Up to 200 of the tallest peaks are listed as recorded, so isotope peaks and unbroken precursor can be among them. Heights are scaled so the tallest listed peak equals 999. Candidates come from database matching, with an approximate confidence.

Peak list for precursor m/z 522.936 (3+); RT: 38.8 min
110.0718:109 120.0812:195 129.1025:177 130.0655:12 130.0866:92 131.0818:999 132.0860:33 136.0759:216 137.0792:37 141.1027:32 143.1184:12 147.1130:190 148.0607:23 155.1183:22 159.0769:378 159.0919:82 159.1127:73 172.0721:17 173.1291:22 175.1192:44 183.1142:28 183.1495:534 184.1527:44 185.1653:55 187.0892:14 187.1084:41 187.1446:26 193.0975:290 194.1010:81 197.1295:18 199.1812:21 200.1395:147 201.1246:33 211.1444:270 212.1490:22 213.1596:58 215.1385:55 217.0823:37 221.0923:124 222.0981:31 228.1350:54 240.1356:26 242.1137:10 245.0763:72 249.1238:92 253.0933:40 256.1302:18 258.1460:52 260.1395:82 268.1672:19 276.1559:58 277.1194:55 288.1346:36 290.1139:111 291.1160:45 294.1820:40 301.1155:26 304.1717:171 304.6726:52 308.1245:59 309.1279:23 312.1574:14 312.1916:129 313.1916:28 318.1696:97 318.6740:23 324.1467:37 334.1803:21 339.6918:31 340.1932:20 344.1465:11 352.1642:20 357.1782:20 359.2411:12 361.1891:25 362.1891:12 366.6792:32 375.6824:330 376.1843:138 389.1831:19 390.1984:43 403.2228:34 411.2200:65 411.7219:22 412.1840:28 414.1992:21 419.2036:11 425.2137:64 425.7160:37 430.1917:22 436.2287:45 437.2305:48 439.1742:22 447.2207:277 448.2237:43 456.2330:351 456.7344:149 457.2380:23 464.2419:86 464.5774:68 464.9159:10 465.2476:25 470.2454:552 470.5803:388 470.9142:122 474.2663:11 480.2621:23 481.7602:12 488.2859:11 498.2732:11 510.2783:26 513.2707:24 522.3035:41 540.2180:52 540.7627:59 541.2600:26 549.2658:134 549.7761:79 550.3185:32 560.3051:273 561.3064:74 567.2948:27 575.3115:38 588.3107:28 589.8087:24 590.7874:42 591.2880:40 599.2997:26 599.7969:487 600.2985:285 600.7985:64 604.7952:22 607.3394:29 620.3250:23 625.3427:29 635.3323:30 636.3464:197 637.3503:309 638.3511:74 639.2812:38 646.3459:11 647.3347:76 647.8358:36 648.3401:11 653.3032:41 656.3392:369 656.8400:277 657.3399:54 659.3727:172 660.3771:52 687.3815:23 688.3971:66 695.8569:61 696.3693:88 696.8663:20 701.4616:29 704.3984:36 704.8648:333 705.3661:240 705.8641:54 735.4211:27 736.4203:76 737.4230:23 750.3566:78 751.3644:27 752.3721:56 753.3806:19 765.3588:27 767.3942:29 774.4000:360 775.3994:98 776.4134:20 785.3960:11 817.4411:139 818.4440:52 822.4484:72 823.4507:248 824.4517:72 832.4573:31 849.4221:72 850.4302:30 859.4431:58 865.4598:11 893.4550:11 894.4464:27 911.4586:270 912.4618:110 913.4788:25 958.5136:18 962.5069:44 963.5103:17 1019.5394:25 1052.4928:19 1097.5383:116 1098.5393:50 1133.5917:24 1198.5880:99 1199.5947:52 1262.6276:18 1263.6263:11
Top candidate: SAPLTWHDVIGNEK 99%
Modifications: none | Calculated mass: 1565.7838 Da | Matched intensity: 61% | Backbone bonds with an ion: 12 of 13 | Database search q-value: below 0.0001 | Protein's organism: Photorhabdus laumondii | Measured neutral mass: 1565.786 Da | Residues whose order the peaks leave open: S1-A2
Fragment assignments: imm(H) = 110.07, y1-H2O = 129.10, y1-NH3 = 130.09, a2 = 131.08, a2 13C = 132.09, y1 = 147.11, b2 = 159.08, imm(W) = 159.09, int GN = 172.07, int PL-CO = 183.15, int PL-CO 13C = 184.15, int VI-CO = 185.17, y3-NH3++ = 187.09, int LT-CO = 187.14, int LT-H2O = 197.13, int PL = 211.14, int PL 13C = 212.15, int VI = 213.16, int LT = 215.14, a3 = 228.14, int HD = 253.09, b3 = 256.13, y2-H2O = 258.15, int TW-CO = 260.14, y2 = 276.16, int TW = 288.13, int PLT-H2O = 294.18, int GNE = 301.12, int PLT = 312.19, int PLT 13C = 313.19, int WH = 324.15, int HDV = 352.16, y3 = 390.20, int IGNE = 414.20, y4-NH3 = 430.19, int WHD = 439.17, y4 = 447.22, y4 13C = 448.22, y8++ = 456.23, y8++ 13C = 456.73, y8++ 13C2 = 457.24, int HDVI = 465.25, y12+++ = 470.25, y12+++ 13C = 470.58, y12+++ 13C2 = 470.91, int PLTW = 498.27, int TWHD = 540.22, y9-NH3++ = 540.76, y9-NH3++ 13C = 541.26, y5 = 560.31, y5 13C = 561.31, y10-H2O++ = 590.79, y10-H2O++ 13C = 591.29, y10++ = 599.80, y10++ 13C = 600.30, y10++ 13C2 = 600.80, int PLTWH = 635.33, y11-H2O++ = 647.33, y11-H2O++ 13C = 647.84, y11-H2O++ 13C2 = 648.34, b6 = 656.34, b6 13C = 657.34, y6 = 659.37, y6 13C = 660.38, y12-H2O++ = 695.86, y12-H2O++ 13C = 696.37, y12-H2O++ 13C2 = 696.87, y12++ = 704.86, y12++ 13C = 705.37, y12++ 13C2 = 705.86, int PLTWHD = 750.36, int PLTWHD 13C = 751.36, y7 = 774.40, y7 13C = 775.40, y7 13C2 = 776.41, y8-H2O = 893.46, y8 = 911.46, y8 13C = 912.46, y8 13C2 = 913.48, y9 = 1097.54, y9 13C = 1098.54, y10 = 1198.59, y10 13C = 1199.59
Likely also present: GYSVSIFNR (2+), giving y1 = 175.12, b2 = 221.09, b3 = 308.12, y3 = 436.23, y5 = 636.35, y6 = 735.42, y7 = 822.45

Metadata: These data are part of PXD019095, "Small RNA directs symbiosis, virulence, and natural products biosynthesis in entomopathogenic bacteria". The specimen is from Photorhabdus laumondii. The proteins had been digested by trypsin. Measurements were performed with Q Exactive as the instrument.